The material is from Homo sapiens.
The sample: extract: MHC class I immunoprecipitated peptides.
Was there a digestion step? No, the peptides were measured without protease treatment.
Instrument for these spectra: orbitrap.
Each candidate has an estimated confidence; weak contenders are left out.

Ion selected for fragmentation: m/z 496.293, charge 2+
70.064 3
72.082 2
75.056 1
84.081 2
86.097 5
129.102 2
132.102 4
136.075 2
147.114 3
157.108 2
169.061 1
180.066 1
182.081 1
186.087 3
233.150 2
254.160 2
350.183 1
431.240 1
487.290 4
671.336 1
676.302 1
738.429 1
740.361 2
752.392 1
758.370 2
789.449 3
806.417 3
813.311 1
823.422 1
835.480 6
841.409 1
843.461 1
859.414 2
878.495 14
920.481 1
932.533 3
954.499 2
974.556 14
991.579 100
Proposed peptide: RPGPPQRAL [strong, 90%]
PTMs: none | Chemical formula: C43H74N16O11 | Calculated monoisotopic mass: 990.5723 Da | Species: Homo sapiens | Measured neutral mass: 990.571 Da
Peak assignments:
70.064 3 P immonium
72.082 2 none
75.056 1 none
84.081 2 none
86.097 5 L/I immonium
129.102 2 none
132.102 4 y1
136.075 2 none
147.114 3 none
157.108 2 none
169.061 1 none
180.066 1 none
182.081 1 none
186.087 3 none
233.150 2 none
254.160 2 b2
350.183 1 none
431.240 1 none
487.290 4 none
671.336 1 none
676.302 1 none
738.429 1 y7
740.361 2 none
752.392 1 none
758.370 2 none
789.449 3 b7
806.417 3 none
813.311 1 none
823.422 1 none
835.480 6 y8
841.409 1 none
843.461 1 b8-NH3
859.414 2 none
878.495 14 none
920.481 1 none
932.533 3 none
954.499 2 none
974.556 14 none
991.579 100 parent